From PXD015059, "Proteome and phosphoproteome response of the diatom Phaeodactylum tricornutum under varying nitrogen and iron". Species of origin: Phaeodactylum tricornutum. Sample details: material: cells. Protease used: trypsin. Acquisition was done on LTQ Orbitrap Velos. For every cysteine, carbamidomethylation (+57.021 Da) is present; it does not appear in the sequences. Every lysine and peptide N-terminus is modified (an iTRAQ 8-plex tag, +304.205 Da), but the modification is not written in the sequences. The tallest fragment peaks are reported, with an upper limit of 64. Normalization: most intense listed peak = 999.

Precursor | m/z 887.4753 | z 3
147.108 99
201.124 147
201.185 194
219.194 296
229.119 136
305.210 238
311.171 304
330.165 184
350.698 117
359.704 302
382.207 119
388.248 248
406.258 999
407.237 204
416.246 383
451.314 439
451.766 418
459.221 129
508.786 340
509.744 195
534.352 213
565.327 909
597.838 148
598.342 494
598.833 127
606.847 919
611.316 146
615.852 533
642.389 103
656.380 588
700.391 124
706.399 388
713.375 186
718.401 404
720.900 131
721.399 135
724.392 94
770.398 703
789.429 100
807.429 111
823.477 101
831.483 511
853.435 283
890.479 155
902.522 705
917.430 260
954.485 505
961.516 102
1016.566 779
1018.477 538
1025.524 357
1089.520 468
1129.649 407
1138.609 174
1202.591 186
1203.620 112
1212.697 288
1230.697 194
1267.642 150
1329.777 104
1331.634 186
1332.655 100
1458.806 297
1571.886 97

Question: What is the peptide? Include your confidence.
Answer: TPNTLANLTVELATM[Oxidation]GDM[Oxidation]K [0.99]

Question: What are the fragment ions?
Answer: 451.314 is y1, 598.342 is y2, 713.375 is y3, 770.398 is y4, 917.430 is y5, 459.221 is y5(2+), 1018.477 is y6, 509.744 is y6(2+), 1089.520 is y7, 1202.591 is y8, 1331.634 is y9, 406.258 is b1, 718.401 is b4, 831.483 is b5, 902.522 is b6, 1016.566 is b7, 1129.649 is b8, 1230.697 is b9, 1329.777 is b10, 1458.806 is b11, 1571.886 is b12, 534.352 is y2-64, 706.399 is y4-64, 853.435 is y5-64, 954.485 is y6-64, 1025.524 is y7-64, 1138.609 is y8-64, 1267.642 is y9-64, 700.391 is b4-18, 1212.697 is b9-18, 201.124 is internal TV, 229.119 is internal VE, 330.165 is internal TVE, 611.316 is internal PNTLAN, 305.210 is whole tag

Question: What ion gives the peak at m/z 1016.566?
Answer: The ion b7 gives the peak at m/z 1016.566; it corresponds to the first 7 residues (TPNTLAN), charge 1+.

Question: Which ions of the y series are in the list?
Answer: y1, y2, y3, y4, y5, y6, y7, y8 and y9.

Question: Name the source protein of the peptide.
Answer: Coatomer subunit beta (COPbeta, B7FZV8), residues 773 to 791.